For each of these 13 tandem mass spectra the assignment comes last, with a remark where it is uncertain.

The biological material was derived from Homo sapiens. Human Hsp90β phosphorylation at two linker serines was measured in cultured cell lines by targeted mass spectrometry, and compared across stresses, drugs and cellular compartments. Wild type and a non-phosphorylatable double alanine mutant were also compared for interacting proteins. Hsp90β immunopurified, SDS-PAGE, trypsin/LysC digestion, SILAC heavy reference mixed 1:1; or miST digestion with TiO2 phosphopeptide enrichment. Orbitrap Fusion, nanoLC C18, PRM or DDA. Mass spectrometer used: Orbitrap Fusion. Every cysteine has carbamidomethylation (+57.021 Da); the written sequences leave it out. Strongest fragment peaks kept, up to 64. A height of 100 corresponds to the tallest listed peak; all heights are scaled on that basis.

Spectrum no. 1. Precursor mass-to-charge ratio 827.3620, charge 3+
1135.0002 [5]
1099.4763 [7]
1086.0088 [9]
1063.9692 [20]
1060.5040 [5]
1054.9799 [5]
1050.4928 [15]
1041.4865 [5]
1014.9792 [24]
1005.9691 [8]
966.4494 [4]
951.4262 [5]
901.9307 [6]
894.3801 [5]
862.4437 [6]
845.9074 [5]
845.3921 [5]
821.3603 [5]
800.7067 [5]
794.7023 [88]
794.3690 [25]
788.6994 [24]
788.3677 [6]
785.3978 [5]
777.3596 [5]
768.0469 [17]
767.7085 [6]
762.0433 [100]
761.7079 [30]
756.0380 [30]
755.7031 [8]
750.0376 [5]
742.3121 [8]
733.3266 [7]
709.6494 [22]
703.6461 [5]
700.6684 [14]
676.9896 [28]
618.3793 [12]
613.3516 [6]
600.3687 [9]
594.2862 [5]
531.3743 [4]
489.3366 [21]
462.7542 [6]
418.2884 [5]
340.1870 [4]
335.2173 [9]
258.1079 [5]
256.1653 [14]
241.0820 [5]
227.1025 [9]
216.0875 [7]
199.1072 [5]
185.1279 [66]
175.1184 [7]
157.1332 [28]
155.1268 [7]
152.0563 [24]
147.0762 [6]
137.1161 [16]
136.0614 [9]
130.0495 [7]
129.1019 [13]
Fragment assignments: -
Peptide: none found

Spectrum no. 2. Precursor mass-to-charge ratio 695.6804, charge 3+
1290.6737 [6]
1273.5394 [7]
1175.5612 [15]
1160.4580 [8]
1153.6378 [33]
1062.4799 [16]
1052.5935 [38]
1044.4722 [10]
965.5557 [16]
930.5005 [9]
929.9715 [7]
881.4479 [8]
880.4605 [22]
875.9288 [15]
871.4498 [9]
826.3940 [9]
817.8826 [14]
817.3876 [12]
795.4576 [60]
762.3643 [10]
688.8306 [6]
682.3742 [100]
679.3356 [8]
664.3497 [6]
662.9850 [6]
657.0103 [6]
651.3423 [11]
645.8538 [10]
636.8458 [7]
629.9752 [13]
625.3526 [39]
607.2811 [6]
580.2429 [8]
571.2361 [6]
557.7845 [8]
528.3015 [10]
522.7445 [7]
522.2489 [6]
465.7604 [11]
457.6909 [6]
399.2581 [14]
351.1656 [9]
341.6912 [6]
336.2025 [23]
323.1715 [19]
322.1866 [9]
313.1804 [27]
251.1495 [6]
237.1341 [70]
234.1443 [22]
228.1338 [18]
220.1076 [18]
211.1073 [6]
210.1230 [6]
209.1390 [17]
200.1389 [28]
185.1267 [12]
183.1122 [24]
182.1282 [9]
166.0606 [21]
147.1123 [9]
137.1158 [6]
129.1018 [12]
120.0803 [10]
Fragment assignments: 185.1267 = y1 +R(+10), 399.2581 = y3 +TL, 528.3015 = y4 +E, 625.3526 = y5 +P, 313.1804 = y5^2, 682.3742 = y6 +G, 341.6912 = y6^2, 795.4576 = y7 +L, 965.5557 = y9 +GI, 1052.5935 = y10 +S, 1153.6378 = y11 +T, 645.8538 = y12^2 +H, 228.1338 = b2 +QV, 636.8458 = y12-18^2, 880.4605 = y17-98^2, 210.1230 = b2-18, 211.1073 = b2-17, 457.6909 = b8-18^2, 1160.4580 = b11-17, 580.2429 = b11-18^2, 1273.5394 = b12-17, 251.1495 = int LH
Peptide: QVSAS(ph)ELHTSGILGPETLR(+10) [60%]; alternatively QVS(ph)ASELHTSGILGPETLR(+10) [40%]
Too few site-determining ions to place the modification firmly.
Protein: Epiplakin (EPPK1, P58107)

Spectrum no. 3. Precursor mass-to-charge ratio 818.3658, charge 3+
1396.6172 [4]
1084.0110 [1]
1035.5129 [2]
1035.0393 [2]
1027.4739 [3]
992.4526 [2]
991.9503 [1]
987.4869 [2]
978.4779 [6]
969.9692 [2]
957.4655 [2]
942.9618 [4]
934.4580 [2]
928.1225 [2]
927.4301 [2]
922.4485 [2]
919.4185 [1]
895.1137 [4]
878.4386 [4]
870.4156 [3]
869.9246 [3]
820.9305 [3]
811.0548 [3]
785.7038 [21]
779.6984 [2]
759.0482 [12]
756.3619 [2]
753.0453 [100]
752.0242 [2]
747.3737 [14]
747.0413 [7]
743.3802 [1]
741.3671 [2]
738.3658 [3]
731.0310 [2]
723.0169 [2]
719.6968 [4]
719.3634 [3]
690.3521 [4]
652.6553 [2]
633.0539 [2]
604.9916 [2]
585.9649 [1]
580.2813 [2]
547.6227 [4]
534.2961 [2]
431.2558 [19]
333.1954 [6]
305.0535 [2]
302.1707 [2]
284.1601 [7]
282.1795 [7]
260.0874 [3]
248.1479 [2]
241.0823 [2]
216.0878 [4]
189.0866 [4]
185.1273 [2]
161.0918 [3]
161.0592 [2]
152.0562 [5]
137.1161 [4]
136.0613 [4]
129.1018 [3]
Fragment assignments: -
Peptide: no peptide assigned

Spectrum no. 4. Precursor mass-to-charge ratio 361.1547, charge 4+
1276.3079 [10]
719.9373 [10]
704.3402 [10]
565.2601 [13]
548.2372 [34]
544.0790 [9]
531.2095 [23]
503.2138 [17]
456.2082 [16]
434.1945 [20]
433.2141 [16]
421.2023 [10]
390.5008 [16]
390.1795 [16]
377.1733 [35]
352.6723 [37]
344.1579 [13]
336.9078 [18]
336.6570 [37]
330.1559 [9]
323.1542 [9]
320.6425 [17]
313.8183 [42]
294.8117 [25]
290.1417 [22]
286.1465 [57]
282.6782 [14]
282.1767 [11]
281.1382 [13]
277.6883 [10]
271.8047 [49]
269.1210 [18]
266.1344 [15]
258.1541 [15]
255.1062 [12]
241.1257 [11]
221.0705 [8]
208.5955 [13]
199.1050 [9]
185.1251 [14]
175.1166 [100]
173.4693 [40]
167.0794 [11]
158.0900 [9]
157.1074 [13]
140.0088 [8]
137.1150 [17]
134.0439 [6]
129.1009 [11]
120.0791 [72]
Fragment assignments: 175.1166 = y1 +R, 290.1417 = y2 +D, 377.1733 = y3 +S, 434.1945 = y4 +G, 286.1465 = b2 +RE, 433.2141 = b3 +F, 548.2372 = b4 +D, 704.3402 = b5 +R, 352.6723 = b5^2, 421.2023 = b6^2 +H, 281.1382 = b6^3, 157.1074 = y1-18, 158.0900 = y1-17, 503.2138 = y5-98, 320.6425 = y6-98^2, 456.2082 = y8-98^2, 269.1210 = b2-17, 208.5955 = b3-17^2, 531.2095 = b4-17, 344.1579 = b5-17^2, 258.1541 = a2, 336.6570 = precursor-98^4, 120.0791 = imm F, 336.9078 = precursor-98^4 iso1
Peptide: REFDRHS(ph)GSDR [98%]
Modifications: phosphorylation on S7 | Molecular formula: C54H85N22O23P | Theoretical neutral mass: 1440.5896 Da | Mass error: +0.1 ppm | Explained intensity: 61% | Protein: SERPINE1 mRNA-binding protein 1 (SERBP1, Q8NC51)

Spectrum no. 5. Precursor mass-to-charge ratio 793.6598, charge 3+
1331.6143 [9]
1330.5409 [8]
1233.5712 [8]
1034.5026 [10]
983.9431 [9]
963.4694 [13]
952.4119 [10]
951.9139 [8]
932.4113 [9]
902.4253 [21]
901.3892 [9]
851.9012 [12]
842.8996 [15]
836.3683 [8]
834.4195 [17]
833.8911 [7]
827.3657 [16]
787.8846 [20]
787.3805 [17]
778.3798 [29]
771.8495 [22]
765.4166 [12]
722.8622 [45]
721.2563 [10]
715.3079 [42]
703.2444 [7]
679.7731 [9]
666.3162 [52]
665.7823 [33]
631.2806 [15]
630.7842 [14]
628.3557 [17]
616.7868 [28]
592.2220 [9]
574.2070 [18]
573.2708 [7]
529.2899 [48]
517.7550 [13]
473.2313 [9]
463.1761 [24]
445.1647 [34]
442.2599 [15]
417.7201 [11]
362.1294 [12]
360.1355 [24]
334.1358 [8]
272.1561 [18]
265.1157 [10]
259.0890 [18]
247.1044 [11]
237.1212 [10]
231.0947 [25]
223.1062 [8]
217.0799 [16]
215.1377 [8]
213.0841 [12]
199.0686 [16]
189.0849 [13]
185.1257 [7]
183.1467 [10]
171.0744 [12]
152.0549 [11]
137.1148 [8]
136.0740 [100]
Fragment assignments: 185.1257 = y1 +R(+10), 272.1561 = y2 +S, 442.2599 = y4 +GI, 529.2899 = y5 +S, 628.3557 = y6 +V, 765.4166 = y7 +H, 932.4113 = y8 +S(ph), 217.0799 = b2 +ES, 417.7201 = y8-98^2, 963.4694 = y9-98, 1034.5026 = y10-98, 517.7550 = y10-98^2, 1330.5409 = y12-98, 665.7823 = y12-98^2, 715.3079 = y13-98^2, 771.8495 = y14-98^2, 836.3683 = y15-98^2, 199.0686 = b2-18, 362.1294 = b3-18, 463.1761 = b4-18, 592.2220 = b5-18, 721.2563 = b6-18, 189.0849 = a2, 213.0841 = int TE-18, 231.0947 = int TE, 237.1212 = int YT-28, 247.1044 = int YT-18, 259.0890 = int EE, 265.1157 = int YT, 360.1355 = int TEE, 136.0740 = imm Y
Peptide: ESYTEEIVS(ph)EAES(ph)HVSGISR(+10) [99%]
Modifications: phosphorylation on S9, phosphorylation on S13 and a heavy SILAC label on R20 | Molecular formula: C86[13C]6H147N21[15N]4O44P2 | Theoretical neutral mass: 2377.9592 Da | Mass error: -0.7 ppm | Explained intensity: 54% | Protein: Deoxynucleotidyltransferase terminal-interacting protein 2 (DNTTIP2, Q5QJE6)

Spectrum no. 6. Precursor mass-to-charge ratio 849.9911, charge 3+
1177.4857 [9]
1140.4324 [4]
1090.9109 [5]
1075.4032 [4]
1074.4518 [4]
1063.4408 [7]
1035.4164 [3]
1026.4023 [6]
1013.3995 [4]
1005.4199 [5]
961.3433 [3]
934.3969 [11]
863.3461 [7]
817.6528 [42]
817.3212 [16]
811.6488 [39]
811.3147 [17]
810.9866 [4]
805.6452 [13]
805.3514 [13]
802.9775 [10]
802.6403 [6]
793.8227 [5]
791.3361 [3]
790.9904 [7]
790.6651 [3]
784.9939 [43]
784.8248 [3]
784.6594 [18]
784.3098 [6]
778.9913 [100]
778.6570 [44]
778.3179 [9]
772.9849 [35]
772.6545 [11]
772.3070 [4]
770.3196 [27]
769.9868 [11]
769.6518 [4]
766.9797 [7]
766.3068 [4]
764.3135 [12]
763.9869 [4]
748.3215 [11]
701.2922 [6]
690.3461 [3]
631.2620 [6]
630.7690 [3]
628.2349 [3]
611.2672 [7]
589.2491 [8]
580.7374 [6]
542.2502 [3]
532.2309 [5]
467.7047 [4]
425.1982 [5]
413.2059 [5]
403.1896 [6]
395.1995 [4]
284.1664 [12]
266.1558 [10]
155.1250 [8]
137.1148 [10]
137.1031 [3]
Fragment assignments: 155.1250 = y1 +K(+8), 284.1664 = y2 +E, 413.2059 = y3 +E, 542.2502 = y4 +E, 961.3433 = y7 +DHS(ph), 425.1982 = b3 +R(+10)EE, 690.3461 = b5 +K(+8)E, 805.3514 = b6 +D, 403.1896 = b6^2, 934.3969 = b7 +E, 467.7047 = b7^2, 1063.4408 = b8 +E, 532.2309 = b8^2, 1177.4857 = b9 +N, 589.2491 = b9^2, 137.1148 = y1-18, 266.1558 = y2-18, 395.1995 = y3-18, 611.2672 = y5-98, 748.3215 = y6-98, 863.3461 = y7-98, 1005.4199 = y9-98, 1013.3995 = y17-98^2, 580.7374 = b9-17^2, 630.7690 = b10-18^2, 631.2620 = b10-17^2, 817.3212 = precursor-98^3, 817.6528 = precursor-98^3 iso1
Peptide: R(+10)EEK(+8)EDEENTS(ph)AADHS(ph)EEEK(+8) [50%]; alternatively R(+10)EEK(+8)EDEENT(ph)SAADHS(ph)EEEK(+8) [45%]
Too few site-determining ions to place the modification firmly.
Protein: Transcription factor E2-alpha (TCF3, P15923)

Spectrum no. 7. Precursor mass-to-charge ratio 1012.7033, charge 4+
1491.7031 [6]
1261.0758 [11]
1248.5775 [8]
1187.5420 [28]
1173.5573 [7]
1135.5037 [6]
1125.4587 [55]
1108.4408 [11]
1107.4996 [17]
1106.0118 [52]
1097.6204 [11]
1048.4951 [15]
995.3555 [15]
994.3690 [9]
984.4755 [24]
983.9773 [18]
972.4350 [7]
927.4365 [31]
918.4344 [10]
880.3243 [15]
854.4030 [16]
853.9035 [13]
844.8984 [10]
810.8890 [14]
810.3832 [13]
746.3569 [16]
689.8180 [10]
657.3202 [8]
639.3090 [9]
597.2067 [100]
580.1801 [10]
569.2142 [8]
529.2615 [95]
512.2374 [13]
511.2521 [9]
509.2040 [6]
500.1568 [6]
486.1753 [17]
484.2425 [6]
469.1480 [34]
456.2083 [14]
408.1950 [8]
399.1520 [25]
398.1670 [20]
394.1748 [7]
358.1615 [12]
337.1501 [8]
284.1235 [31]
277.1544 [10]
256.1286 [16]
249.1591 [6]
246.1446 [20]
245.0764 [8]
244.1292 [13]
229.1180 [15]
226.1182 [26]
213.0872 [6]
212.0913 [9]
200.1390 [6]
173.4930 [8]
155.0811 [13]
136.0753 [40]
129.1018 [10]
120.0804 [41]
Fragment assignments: -
Peptide: no peptide assigned

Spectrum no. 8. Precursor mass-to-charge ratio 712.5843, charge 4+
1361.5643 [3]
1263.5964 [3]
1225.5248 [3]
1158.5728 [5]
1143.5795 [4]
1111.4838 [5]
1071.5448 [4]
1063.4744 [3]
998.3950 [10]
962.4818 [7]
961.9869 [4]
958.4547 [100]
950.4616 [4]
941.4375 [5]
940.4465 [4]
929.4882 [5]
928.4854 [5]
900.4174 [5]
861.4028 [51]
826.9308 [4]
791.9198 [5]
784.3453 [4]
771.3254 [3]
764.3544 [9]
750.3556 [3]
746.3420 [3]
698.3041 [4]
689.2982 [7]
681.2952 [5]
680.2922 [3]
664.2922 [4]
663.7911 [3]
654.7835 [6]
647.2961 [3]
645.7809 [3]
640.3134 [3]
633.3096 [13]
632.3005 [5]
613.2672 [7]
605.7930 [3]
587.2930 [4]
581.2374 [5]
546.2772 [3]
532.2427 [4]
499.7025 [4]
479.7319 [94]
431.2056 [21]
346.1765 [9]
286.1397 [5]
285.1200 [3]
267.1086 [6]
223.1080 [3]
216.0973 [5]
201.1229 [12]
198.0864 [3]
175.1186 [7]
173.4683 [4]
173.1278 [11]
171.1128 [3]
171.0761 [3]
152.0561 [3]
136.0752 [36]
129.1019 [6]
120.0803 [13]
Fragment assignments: -
Peptide: no peptide assigned

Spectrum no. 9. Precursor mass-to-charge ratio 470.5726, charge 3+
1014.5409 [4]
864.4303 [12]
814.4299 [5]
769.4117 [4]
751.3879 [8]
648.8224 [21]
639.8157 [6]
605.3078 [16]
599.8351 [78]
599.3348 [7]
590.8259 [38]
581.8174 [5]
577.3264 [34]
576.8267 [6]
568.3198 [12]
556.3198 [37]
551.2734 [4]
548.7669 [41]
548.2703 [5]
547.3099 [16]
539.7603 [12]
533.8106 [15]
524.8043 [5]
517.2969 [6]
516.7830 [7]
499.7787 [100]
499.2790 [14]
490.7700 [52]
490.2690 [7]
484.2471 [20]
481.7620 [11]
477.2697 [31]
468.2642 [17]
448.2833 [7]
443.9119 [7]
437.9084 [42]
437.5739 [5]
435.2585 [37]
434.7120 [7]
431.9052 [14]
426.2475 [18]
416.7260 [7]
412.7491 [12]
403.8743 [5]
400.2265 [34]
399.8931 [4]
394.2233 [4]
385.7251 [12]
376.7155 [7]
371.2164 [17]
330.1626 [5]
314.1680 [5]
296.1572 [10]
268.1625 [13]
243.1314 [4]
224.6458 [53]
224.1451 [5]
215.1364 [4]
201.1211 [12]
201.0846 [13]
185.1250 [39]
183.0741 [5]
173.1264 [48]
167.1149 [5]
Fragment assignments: 185.1250 = y1 +R(+10), 448.2833 = y3 +PR(+10), 224.6458 = y3^2, 434.7120 = y6^2 +SR(+10)S(ph), 484.2471 = y7^2 +V, 548.7669 = y8^2 +E, 605.3078 = y9^2 +L, 403.8743 = y9^3, 648.8224 = y10^2 +S, 201.0846 = b2 +(ac)-AS, 314.1680 = b3 +L, 167.1149 = y1-18, 385.7251 = y6-98^2, 435.2585 = y7-98^2, 499.7787 = y8-98^2, 539.7603 = y8-18^2, 556.3198 = y9-98^2, 599.8351 = y10-98^2, 639.8157 = y10-18^2, 183.0741 = b2-18, 296.1572 = b3-18, 864.4303 = b8-98, 437.9084 = precursor-98^3, 173.1264 = int SL-28, 201.1211 = int SL, 215.1364 = int LE-28, 243.1314 = int LE, 330.1626 = int SLE
Peptide: (ac)-ASLEVSR(+10)S(ph)PR(+10)R(+10) [85%]; alternatively (ac)-ASLEVS(ph)R(+10)SPR(+10)R(+10) [15%]
Too few site-determining ions to place the modification firmly.
Modifications: acetylation on the N-terminus, a heavy SILAC label on R7, phosphorylation on S8, a heavy SILAC label on R10 and a heavy SILAC label on R11 | Molecular formula: C35[13C]18H95N8[15N]12O21P | Theoretical neutral mass: 1408.6966 Da | Mass error: -0.5 ppm | Explained intensity: 59% | Protein: Dolichol-phosphate mannosyltransferase subunit 1 (DPM1, O60762)

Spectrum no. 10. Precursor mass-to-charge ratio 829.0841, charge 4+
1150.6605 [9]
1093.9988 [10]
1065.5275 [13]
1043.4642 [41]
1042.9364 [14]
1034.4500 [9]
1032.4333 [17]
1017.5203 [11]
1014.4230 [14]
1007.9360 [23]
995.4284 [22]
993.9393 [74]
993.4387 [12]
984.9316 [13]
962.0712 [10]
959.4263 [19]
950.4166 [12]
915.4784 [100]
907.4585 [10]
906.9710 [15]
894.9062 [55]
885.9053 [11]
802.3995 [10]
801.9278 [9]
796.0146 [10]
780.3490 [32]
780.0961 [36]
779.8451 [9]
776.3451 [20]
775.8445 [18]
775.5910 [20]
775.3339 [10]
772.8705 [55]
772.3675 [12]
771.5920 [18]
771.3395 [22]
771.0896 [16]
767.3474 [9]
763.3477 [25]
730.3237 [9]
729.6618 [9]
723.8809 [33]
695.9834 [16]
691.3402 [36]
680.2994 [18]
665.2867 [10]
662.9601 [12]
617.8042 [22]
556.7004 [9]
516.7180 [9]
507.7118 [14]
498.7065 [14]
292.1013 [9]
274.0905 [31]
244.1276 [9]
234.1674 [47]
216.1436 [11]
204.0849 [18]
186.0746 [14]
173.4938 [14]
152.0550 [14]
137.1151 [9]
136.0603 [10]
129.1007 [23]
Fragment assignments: -
Peptide: no reliable match

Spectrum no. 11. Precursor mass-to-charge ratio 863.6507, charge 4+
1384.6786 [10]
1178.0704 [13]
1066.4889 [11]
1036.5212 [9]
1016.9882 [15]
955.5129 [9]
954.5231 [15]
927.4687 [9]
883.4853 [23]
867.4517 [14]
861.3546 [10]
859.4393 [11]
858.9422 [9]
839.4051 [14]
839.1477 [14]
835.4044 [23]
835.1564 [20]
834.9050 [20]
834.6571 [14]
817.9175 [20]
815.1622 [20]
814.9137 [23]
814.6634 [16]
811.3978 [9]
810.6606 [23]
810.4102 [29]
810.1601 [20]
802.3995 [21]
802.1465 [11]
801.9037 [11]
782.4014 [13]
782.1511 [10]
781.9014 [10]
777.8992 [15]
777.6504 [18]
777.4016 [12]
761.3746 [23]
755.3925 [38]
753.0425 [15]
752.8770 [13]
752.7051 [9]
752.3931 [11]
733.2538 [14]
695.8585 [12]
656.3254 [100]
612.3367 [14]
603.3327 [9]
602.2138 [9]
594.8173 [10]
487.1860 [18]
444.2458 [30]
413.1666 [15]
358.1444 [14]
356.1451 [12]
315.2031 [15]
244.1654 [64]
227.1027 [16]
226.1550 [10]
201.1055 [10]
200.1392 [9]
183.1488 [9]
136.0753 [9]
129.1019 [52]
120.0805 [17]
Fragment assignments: 244.1654 = y2 +PK, 315.2031 = y3 +A, 444.2458 = y4 +E, 656.3254 = y6 +PD, 755.3925 = y7 +V, 883.4853 = y8 +K, 954.5231 = y9 +A, 358.1444 = b3 +MPE, 487.1860 = b4 +E, 733.2538 = b6 +MD, 861.3546 = b7 +K, 1384.6786 = b12, 761.3746 = b13^2 +H, 817.9175 = b14^2 +L, 867.4517 = b15^2 +V, 129.1019 = y1-18, 226.1550 = y2-18, 612.3367 = y12-98^2, 858.9422 = b15-17^2, 1016.9882 = b18-98^2, 201.1055 = a2, 200.1392 = int AK, 227.1027 = int PE, 356.1451 = int PEE, 413.1666 = int PDEA, 602.2138 = int PEEMD, 859.4393 = b15-17^2 iso1, 955.5129 = y9 iso1
Peptide: MPEEMDKPLISLHLVDS(ph)DSS(ph)LAKVPDEAPK [50%]; alternatively MPEEMDKPLISLHLVDS(ph)DS(ph)SLAKVPDEAPK [45%]; alternatively MPEEMDKPLISLHLVDSDS(ph)S(ph)LAKVPDEAPK [5%]
Too few site-determining ions to place the modification firmly.
Protein: Metalloreductase STEAP3 (STEAP3, Q658P3)

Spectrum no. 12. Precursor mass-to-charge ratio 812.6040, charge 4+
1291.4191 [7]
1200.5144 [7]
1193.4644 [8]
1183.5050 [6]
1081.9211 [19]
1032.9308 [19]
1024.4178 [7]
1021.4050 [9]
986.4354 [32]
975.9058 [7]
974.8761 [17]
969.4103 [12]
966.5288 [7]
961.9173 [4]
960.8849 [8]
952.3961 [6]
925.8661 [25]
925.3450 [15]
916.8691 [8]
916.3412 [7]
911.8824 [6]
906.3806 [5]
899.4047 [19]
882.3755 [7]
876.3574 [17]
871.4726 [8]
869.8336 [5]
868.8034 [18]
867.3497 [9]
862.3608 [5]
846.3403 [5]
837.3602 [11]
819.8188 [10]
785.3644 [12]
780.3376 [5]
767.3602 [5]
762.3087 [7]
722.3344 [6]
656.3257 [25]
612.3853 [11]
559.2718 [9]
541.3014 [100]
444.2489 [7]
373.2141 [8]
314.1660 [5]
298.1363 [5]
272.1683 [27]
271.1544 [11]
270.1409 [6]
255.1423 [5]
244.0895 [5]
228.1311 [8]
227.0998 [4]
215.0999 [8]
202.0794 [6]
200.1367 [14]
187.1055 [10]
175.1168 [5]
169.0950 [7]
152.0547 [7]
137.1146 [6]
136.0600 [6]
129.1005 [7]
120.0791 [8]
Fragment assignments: 175.1168 = y1 +R, 272.1683 = y2 +P, 373.2141 = y3 +T, 444.2489 = y4 +A, 541.3014 = y5 +P, 271.1544 = y5^2, 656.3257 = y6 +D, 785.3644 = y7 +E, 899.4047 = y8 +N, 986.4354 = y9 +S, 1200.5144 = y11 +DV, 559.2718 = b5, 722.3344 = b6 +Y, 837.3602 = b7 +D, 1291.4191 = b11, 868.8034 = b15^2, 925.3450 = b16^2 +L, 974.8761 = b17^2 +V, 1024.4178 = b18^2 +V, 1081.9211 = b19^2 +D, 255.1423 = y2-17, 767.3602 = y7-18, 882.3755 = y8-17, 969.4103 = y9-17, 1183.5050 = y11-17, 298.1363 = b3-18, 906.3806 = b8-98, 1021.4050 = b9-98, 1193.4644 = b11-98, 762.3087 = b14-98^2, 819.8188 = b15-98^2, 876.3574 = b16-98^2, 916.3412 = b16-18^2, 1032.9308 = b19-98^2, 169.0950 = int PA, 187.1055 = int VS, 202.0794 = int SN, 215.0999 = int VD, 244.0895 = int NE, 270.1409 = int PAT, 314.1660 = int VVD
Peptide: DSLSRYDS(ph)DGDKSDDLVVDVSNEDPATPR [95%]
Modifications: phosphorylation on S8 | Molecular formula: C129H204N37O59P | Theoretical neutral mass: 3246.3838 Da | Mass error: +1.0 ppm | Explained intensity: 75% | Protein: Transducin-like enhancer protein 3 (TLE3, Q04726)

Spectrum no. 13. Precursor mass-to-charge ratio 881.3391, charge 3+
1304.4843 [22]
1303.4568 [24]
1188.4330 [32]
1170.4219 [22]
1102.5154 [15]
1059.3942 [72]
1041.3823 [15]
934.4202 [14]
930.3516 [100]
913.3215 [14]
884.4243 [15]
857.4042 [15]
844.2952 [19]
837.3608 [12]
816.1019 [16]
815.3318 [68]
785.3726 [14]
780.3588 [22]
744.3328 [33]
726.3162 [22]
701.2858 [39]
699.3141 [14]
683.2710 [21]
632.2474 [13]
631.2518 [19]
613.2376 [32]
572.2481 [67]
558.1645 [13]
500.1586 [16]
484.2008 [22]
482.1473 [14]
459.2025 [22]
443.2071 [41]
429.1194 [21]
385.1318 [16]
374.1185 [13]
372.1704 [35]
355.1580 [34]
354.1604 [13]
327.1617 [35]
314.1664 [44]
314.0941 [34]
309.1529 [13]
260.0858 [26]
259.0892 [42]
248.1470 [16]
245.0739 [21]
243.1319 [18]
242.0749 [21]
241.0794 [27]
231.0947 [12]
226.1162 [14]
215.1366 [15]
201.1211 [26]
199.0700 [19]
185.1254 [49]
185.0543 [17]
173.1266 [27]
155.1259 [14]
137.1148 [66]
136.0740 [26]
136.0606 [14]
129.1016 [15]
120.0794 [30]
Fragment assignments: 185.1254 = y1 +R(+10), 314.1664 = y2 +E, 443.2071 = y3 +E, 572.2481 = y4 +E, 701.2858 = y5 +E, 815.3318 = y6 +N, 930.3516 = y7 +D, 1059.3942 = y8 +E, 1188.4330 = y9 +E, 1303.4568 = y10 +D, 260.0858 = b3 +GDS, 631.2518 = b6 +IEE, 744.3328 = b7 +I, 857.4042 = b8 +L, 683.2710 = y5-18, 913.3215 = y7-17, 1041.3823 = y8-18, 1170.4219 = y9-18, 844.2952 = y14-98^2, 242.0749 = b3-18, 355.1580 = b4-18, 484.2008 = b5-18, 613.2376 = b6-18, 726.3162 = b7-18, 173.1266 = int SI-28, 201.1211 = int SI, 215.1366 = int IE-28, 231.0947 = int EE-28, 241.0794 = int EE-18, 243.1319 = int IE, 245.0739 = int ED, 259.0892 = int EE, 354.1604 = int IEE-18, 372.1704 = int IEE, 374.1185 = int EDE, 459.2025 = int SIEE, 632.2474 = b6 iso1
Peptide: GDSIEEILADS(ph)EDEEDNEEEER(+10) [99%]
Modifications: phosphorylation on S11 and a heavy SILAC label on R22 | Molecular formula: C94[13C]6H155N22[15N]4O55P | Theoretical neutral mass: 2640.9951 Da | Mass error: +0.1 ppm | Explained intensity: 68% | Protein: RRP12-like protein (RRP12, Q5JTH9)